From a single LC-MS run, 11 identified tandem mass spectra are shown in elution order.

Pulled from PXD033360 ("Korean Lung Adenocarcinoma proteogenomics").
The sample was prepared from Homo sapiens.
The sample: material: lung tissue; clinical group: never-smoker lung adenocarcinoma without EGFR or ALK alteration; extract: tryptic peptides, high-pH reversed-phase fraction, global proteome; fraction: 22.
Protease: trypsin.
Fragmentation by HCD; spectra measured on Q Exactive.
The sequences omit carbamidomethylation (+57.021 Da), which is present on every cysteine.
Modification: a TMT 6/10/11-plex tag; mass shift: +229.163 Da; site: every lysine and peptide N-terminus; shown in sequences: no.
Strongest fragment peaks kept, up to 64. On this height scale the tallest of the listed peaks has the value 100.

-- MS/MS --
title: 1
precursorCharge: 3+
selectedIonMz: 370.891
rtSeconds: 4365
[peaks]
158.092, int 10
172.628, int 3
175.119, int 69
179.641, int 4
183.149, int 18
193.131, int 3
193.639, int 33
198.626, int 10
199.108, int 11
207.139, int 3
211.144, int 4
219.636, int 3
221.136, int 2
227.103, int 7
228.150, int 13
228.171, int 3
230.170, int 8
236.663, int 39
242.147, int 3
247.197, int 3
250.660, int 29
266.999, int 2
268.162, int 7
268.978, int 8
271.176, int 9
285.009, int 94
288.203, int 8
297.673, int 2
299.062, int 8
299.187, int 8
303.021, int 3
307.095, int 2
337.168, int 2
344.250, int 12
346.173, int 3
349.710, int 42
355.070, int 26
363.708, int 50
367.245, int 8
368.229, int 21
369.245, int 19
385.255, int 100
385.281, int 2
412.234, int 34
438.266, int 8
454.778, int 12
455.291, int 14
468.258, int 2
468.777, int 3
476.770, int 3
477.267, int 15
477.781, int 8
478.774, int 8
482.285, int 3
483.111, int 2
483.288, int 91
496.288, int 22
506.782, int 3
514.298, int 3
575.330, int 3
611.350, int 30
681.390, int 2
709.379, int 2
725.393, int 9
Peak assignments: 175.12 is y1, 288.20 is y2, 385.26 is y3, 193.13 is y3^2, 514.30 is y4, 611.35 is y5, 725.39 is y6, 193.64 is b1^2, 250.66 is b2^2, 299.19 is b3^2, 363.71 is b4^2, 412.23 is b5^2, 468.78 is b6^2, 158.09 is y1-NH3, 271.18 is y2-NH3, 367.25 is y3-H2O, 368.23 is y3-NH3, 496.29 is y4-H2O, 483.29 is b2-NH3, 242.15 is b2-NH3^2, 709.38 is b4-NH3, 183.15 is internal PL-CO, 199.11 is internal PE-CO, 211.14 is internal PL, 227.10 is internal PE, 230.17 is tag ion
Best candidate: RNPEPLR
Conf.: 99%
Calculated monoisotopic mass: 1109.6508 Da
Bonds covered: 6 of 6
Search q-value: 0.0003

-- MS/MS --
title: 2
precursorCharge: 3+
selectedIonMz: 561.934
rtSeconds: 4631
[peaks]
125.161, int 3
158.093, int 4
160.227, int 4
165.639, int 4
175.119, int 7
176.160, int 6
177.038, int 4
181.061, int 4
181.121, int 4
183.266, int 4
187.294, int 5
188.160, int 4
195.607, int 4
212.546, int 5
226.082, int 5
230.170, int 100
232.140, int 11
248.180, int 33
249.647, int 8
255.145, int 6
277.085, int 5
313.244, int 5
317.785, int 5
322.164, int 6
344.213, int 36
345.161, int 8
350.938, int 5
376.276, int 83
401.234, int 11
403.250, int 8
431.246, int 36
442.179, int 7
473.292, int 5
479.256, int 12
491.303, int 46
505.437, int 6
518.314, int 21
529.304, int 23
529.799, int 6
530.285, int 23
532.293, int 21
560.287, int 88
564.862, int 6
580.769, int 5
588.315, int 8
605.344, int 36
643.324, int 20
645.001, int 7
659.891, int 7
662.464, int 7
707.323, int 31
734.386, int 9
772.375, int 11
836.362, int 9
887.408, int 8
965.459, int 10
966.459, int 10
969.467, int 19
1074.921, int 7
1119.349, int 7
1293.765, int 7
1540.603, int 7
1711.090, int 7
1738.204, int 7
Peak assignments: 376.28 is y1, 491.30 is y2, 605.34 is y3, 734.39 is y4, 344.21 is b1, 431.25 is b2, 560.29 is b3, 707.32 is b4, 836.36 is b5, 473.29 is y2-H2O, 588.32 is y3-NH3, 643.32 is b4-CH4SO, 403.25 is a2, 532.29 is a3, 277.09 is internal EM(ox), 230.17 is tag ion
Best candidate: NSEM(ox)ENENDK
Conf.: 99%
Calculated monoisotopic mass: 1682.7823 Da
Bonds covered: 9 of 9
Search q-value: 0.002
Source protein: DCC-interacting protein 13-beta (APPL2, Q8NEU8)

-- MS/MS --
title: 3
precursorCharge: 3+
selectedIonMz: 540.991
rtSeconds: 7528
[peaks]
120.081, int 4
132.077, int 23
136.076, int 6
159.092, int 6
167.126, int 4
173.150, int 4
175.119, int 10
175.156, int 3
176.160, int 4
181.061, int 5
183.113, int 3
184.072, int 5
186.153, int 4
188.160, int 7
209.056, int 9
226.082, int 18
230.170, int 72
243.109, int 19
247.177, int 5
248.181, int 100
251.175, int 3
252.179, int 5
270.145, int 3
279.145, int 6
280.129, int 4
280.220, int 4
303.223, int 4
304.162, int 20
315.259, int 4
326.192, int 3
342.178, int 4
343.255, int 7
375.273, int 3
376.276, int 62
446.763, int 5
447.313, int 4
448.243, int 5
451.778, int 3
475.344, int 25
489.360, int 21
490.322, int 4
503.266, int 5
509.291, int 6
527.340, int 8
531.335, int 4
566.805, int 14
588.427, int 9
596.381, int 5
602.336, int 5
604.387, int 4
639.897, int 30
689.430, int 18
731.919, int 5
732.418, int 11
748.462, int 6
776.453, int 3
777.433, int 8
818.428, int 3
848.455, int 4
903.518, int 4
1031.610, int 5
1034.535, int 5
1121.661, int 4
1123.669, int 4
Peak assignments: 376.28 is y1, 489.36 is y2, 604.39 is y3, 848.46 is y5, 1034.54 is y6, 451.78 is b3^2, 509.29 is b4^2, 566.81 is b5^2, 159.09 is imm(W), 230.17 is tag ion
Best candidate: KWEDDLK
Conf.: 99%
Calculated monoisotopic mass: 1619.9491 Da
Bonds covered: 6 of 6
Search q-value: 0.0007
Source protein: Protein phosphatase 1 regulatory subunit 12A (PPP1R12A, O14974)

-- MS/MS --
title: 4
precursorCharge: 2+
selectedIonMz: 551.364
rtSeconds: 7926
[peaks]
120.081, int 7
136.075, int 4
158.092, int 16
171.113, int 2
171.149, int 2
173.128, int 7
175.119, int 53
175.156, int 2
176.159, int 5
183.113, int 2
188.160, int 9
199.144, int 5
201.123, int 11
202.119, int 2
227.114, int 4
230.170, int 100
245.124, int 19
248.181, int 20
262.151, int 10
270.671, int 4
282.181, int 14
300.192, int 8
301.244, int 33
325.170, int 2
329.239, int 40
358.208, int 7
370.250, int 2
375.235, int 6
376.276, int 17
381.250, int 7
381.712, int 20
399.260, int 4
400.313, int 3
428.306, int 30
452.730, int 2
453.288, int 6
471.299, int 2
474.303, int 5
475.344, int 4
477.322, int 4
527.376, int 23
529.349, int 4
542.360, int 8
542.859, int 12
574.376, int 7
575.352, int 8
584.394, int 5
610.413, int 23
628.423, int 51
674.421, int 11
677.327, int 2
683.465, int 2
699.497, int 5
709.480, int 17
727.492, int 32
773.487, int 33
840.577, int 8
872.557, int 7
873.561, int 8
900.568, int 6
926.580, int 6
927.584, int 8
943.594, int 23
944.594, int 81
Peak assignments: 175.12 is y1, 262.15 is y2, 375.24 is y3, 474.30 is y4, 575.35 is y5, 674.42 is y6, 773.49 is y7, 329.24 is b1, 428.31 is b2, 527.38 is b3, 628.42 is b4, 727.49 is b5, 840.58 is b6, 158.09 is y1-NH3, 245.12 is y2-NH3, 358.21 is y3-NH3, 610.41 is b4-H2O, 709.48 is b5-H2O, 301.24 is a1, 400.31 is a2, 699.50 is a5, 542.36 is prec-H2O^2, 171.15 is internal VV-CO, 173.13 is internal VT-CO, 183.11 is internal VT-H2O, 199.14 is internal VV, 201.12 is internal VT, 282.18 is internal VVT-H2O, 300.19 is internal VVT, 399.26 is internal VVTV, 230.17 is tag ion
Best candidate: VVVTVISR
Conf.: 99%
Calculated monoisotopic mass: 1100.7120 Da
Bonds covered: 7 of 7
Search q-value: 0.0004
Source protein: Villin-like protein (VILL, O15195)

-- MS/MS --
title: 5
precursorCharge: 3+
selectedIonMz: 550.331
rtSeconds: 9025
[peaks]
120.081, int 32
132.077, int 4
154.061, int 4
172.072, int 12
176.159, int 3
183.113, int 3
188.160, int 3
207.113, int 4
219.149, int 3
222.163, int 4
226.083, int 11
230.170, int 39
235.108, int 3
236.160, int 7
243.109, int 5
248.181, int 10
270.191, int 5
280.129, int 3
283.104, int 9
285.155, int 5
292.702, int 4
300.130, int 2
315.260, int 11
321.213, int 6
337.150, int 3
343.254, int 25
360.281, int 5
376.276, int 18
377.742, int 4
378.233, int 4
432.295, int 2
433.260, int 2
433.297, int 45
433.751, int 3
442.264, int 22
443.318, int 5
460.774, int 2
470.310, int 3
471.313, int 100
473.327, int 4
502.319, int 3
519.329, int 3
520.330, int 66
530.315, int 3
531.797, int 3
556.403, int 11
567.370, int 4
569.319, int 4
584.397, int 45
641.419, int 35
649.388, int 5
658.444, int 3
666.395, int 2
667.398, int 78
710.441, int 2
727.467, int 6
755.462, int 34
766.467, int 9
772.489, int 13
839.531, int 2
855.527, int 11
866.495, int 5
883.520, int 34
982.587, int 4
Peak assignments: 376.28 is y1, 433.30 is y2, 520.33 is y3, 667.40 is y4, 766.47 is y5, 343.25 is b1, 471.31 is b2, 584.40 is b3, 641.42 is b4, 755.46 is b5, 883.52 is b6, 982.59 is b7, 502.32 is y3-H2O, 649.39 is y4-H2O, 567.37 is b3-NH3, 866.50 is b6-NH3, 315.26 is a1, 443.32 is a2, 556.40 is a3, 727.47 is a5, 855.53 is a6, 172.07 is internal GN, 207.11 is internal FS-CO, 235.11 is internal FS, 243.11 is internal NQ, 285.16 is internal IGN, 300.13 is internal GNQ, 120.08 is imm(F), 230.17 is tag ion
Best candidate: IQIGNQVFSGK
Conf.: 99%
Calculated monoisotopic mass: 1647.9714 Da
Bonds covered: 10 of 10
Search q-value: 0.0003
Source protein: Fer-1-like protein 6 (FER1L6, Q2WGJ9)

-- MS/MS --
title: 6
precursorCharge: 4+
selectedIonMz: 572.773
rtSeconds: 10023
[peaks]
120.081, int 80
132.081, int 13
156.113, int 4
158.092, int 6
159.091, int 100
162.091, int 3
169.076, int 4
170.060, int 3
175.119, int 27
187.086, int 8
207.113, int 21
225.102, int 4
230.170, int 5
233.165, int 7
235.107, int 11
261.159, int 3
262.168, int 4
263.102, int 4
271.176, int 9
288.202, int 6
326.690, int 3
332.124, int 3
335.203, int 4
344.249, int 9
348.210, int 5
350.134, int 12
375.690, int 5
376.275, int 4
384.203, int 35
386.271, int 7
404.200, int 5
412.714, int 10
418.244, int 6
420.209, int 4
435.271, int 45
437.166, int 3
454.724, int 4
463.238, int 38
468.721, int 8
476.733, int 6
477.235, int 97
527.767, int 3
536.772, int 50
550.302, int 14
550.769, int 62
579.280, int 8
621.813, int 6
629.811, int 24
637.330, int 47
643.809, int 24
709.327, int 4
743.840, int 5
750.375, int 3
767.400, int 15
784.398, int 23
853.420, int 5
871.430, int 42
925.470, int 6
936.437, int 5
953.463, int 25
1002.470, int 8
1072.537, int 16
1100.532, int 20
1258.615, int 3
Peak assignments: 175.12 is y1, 288.20 is y2, 435.27 is y3, 550.30 is y4, 637.33 is y5, 784.40 is y6, 871.43 is y7, 1002.47 is y8, 386.27 is b1, 262.17 is b2^2, 326.69 is b3^2, 767.40 is b4, 384.20 is b4^2, 412.71 is b5^2, 953.46 is b6, 477.24 is b6^2, 1100.53 is b7, 550.77 is b7^2, 643.81 is b8^2, 709.33 is b9^2, 158.09 is y1-NH3, 271.18 is y2-NH3, 418.24 is y3-NH3, 853.42 is y7-H2O, 750.38 is b4-NH3, 375.69 is b4-NH3^2, 404.20 is b5-NH3^2, 936.44 is b6-NH3, 468.72 is b6-NH3^2, 743.84 is b10-H2O^2, 925.47 is a6, 1072.54 is a7, 207.11 is internal SF-CO, 233.17 is internal FL-CO, 235.11 is internal SF, 261.16 is internal FL, 263.10 is internal DF, 332.12 is internal FSD-H2O, 350.13 is internal FSD, 437.17 is internal SFSD, 120.08 is imm(F), 159.09 is imm(W), 230.17 is tag ion
Best candidate: RHEDGEFWMSFSDFLR
Conf.: 99%
Calculated monoisotopic mass: 2287.0683 Da
Bonds covered: 15 of 15
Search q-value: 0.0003
Source protein: Calpain-2 catalytic subunit (CAPN2, P17655)

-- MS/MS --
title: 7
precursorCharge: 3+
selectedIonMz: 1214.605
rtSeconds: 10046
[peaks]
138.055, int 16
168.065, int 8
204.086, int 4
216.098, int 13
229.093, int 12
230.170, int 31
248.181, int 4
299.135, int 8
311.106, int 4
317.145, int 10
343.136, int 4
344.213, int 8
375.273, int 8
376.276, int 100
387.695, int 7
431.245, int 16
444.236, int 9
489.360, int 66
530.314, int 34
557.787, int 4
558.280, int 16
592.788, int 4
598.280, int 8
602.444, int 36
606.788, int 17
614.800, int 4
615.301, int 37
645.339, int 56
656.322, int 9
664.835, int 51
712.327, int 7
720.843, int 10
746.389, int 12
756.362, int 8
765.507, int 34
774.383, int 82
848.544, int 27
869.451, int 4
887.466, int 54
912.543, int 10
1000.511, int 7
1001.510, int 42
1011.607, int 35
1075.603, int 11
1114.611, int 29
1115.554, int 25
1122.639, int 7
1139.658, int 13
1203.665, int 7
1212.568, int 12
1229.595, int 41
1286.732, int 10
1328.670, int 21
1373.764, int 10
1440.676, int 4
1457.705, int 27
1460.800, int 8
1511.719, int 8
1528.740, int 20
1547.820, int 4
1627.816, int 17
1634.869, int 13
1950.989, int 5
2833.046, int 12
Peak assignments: 376.28 is y1, 489.36 is y2, 602.44 is y3, 765.51 is y4, 912.54 is y5, 1075.60 is y6, 1203.67 is y7, 344.21 is b1, 431.25 is b2, 530.31 is b3, 645.34 is b4, 774.38 is b5, 887.47 is b6, 1001.51 is b7, 1115.55 is b8, 1229.60 is b9, 1328.67 is b10, 1457.71 is b11, 1528.74 is b12, 1627.82 is b13, 848.54 is y5-CH4SO, 1011.61 is y6-CH4SO, 1286.73 is y8-CH4SO, 1373.76 is y9-CH4SO, 1460.80 is y10-CH4SO, 1634.87 is y12-CH4SO, 1950.99 is y15-CH4SO, 869.45 is b6-H2O, 1212.57 is b9-NH3, 1440.68 is b11-NH3, 1511.72 is b12-NH3, 746.39 is a5, 216.10 is internal SQ, 229.09 is internal NN, 299.14 is internal SQT-H2O, 311.11 is internal YM(ox), 317.15 is internal SQT, 343.14 is internal NNN, 230.17 is tag ion
Best candidate: NSVDELNNNVEAVSQTSSSSFQYM(ox)YLLK
Conf.: 99%
Calculated monoisotopic mass: 3640.7973 Da
Bonds covered: 20 of 27
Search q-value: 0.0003
Source protein: Fibrinogen beta chain (FGB, P02675)

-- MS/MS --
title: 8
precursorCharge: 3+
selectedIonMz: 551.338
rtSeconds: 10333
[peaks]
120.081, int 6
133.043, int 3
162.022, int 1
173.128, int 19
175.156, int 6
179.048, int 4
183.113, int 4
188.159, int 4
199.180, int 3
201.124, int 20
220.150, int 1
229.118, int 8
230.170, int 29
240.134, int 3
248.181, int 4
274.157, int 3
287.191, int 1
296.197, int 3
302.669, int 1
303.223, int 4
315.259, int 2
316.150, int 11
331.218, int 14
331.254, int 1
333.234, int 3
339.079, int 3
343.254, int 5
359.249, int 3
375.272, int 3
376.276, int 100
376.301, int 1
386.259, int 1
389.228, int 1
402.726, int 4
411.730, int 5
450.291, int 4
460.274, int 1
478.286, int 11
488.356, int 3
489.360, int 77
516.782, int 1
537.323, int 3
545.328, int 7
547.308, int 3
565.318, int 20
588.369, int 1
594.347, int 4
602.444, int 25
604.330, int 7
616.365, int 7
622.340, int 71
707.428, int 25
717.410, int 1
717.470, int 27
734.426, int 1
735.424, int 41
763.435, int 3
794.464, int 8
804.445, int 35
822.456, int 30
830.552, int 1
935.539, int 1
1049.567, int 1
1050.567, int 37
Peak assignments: 376.28 is y1, 489.36 is y2, 602.44 is y3, 717.47 is y4, 830.55 is y5, 331.22 is b1, 478.29 is b2, 565.32 is b3, 622.34 is b4, 735.42 is b5, 822.46 is b6, 935.54 is b7, 1050.57 is b8, 359.25 is y1-NH3, 460.27 is b2-H2O, 547.31 is b3-H2O, 604.33 is b4-H2O, 717.41 is b5-H2O, 804.45 is b6-H2O, 303.22 is a1, 450.29 is a2, 537.32 is a3, 594.35 is a4, 707.43 is a5, 794.46 is a6, 173.13 is internal LS-CO, 183.11 is internal LS-H2O, 201.12 is internal LS, 229.12 is internal LD, 316.15 is internal SLD, 120.08 is imm(F), 230.17 is tag ion
Best candidate: TFSGLSLDLLK
Conf.: 99%
Calculated monoisotopic mass: 1650.9962 Da
Bonds covered: 10 of 10
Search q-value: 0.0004
Source protein: Caprin-2 (CAPRIN2, Q6IMN6)

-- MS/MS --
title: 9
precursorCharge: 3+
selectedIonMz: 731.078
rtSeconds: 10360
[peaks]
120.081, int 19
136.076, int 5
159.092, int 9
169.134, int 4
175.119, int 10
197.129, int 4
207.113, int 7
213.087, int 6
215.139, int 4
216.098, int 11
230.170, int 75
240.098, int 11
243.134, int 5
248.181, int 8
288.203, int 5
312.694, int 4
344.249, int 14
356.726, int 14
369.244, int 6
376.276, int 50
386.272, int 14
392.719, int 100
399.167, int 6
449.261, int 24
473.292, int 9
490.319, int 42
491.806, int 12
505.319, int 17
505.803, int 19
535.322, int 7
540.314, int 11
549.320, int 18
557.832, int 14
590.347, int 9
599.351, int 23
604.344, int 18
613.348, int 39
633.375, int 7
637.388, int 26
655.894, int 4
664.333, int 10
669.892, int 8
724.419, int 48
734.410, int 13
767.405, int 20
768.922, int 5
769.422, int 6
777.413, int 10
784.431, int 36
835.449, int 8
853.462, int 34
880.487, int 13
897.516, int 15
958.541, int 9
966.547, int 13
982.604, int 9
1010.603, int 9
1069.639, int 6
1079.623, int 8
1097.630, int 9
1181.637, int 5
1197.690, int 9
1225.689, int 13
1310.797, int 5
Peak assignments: 376.28 is y1, 490.32 is y2, 637.39 is y3, 724.42 is y4, 853.46 is y5, 966.55 is y6, 1181.64 is y8, 386.27 is b1, 784.43 is b4, 392.72 is b4^2, 897.52 is b5, 449.26 is b5^2, 1010.60 is b6, 505.80 is b6^2, 1097.63 is b7, 549.32 is b7^2, 1225.69 is b8, 613.35 is b8^2, 669.89 is b9^2, 734.41 is b10^2, 473.29 is y2-NH3, 835.45 is y5-H2O, 767.41 is b4-NH3, 880.49 is b5-NH3, 1079.62 is b7-H2O, 540.31 is b7-H2O^2, 604.34 is b8-H2O^2, 768.92 is b11-H2O^2, 769.42 is b11-NH3^2, 982.60 is a6, 1069.64 is a7, 1197.69 is a8, 215.14 is internal LE-CO, 216.10 is internal SQ, 243.13 is internal LE, 399.17 is internal PWD, 120.08 is imm(F), 159.09 is imm(W), 230.17 is tag ion
Best candidate: RPWDLISQLESFNK
Conf.: 99%
Calculated monoisotopic mass: 2190.2203 Da
Bonds covered: 11 of 13
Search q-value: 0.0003
Source protein: Junctional cadherin 5-associated protein (JCAD, Q9P266)

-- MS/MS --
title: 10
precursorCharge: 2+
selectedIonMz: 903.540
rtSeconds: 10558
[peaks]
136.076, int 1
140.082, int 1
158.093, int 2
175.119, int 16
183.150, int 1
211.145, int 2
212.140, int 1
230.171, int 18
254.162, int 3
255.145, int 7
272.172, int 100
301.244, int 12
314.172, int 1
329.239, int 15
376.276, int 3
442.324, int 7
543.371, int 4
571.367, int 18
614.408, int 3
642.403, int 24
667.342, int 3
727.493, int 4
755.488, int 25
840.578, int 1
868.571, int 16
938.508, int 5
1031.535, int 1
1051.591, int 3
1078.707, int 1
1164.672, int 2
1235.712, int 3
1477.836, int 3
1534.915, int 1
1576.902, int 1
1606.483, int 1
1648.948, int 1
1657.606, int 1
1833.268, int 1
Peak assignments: 175.12 is y1, 272.17 is y2, 938.51 is y8, 1051.59 is y9, 1164.67 is y10, 1235.71 is y11, 1477.84 is y13, 329.24 is b1, 442.32 is b2, 571.37 is b3, 642.40 is b4, 755.49 is b5, 868.57 is b6, 1078.71 is b8, 1534.92 is b12, 158.09 is y1-NH3, 254.16 is y2-H2O, 255.15 is y2-NH3, 301.24 is a1, 543.37 is a3, 614.41 is a4, 727.49 is a5, 840.58 is a6, 183.15 is internal LP-CO, 211.15 is internal LP, 314.17 is internal LEA, 667.34 is internal PLVQND, 230.17 is tag ion
Best candidate: VLEAILPLVQNDPR
Conf.: 99%
Calculated monoisotopic mass: 1805.0614 Da
Bonds covered: 9 of 13
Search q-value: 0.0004
Source protein: Rap guanine nucleotide exchange factor 1 (RAPGEF1, Q13905)

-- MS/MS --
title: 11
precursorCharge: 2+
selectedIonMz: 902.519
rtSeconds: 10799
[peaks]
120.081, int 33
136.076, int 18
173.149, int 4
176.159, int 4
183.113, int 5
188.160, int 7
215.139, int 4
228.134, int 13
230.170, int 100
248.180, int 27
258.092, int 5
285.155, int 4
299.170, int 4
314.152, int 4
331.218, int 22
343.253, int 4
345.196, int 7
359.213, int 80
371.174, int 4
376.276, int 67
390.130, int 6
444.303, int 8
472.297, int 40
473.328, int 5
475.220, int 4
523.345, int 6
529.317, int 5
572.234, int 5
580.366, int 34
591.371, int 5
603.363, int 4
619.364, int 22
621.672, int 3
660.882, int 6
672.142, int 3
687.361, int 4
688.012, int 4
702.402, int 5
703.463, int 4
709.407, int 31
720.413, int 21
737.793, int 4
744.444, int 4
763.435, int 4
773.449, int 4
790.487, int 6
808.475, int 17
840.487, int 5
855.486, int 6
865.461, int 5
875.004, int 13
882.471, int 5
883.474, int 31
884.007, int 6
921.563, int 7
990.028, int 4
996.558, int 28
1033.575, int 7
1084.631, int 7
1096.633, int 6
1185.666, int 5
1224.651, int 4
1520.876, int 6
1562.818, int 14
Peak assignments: 376.28 is y1, 523.35 is y2, 580.37 is y3, 709.41 is y4, 808.48 is y5, 921.56 is y6, 1084.63 is y7, 1185.67 is y8, 359.21 is b1, 472.30 is b2, 619.36 is b3, 720.41 is b4, 883.47 is b5, 996.56 is b6, 702.40 is b4-H2O, 865.46 is b5-H2O, 331.22 is a1, 444.30 is a2, 591.37 is a3, 855.49 is a5, 120.08 is imm(F), 136.08 is imm(Y), 230.17 is tag ion
Best candidate: EIFTYLVEGFK
Conf.: 99%
Calculated monoisotopic mass: 1803.0224 Da
Bonds covered: 10 of 10
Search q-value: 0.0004
Source protein: Lysosomal-trafficking regulator (LYST, Q99698)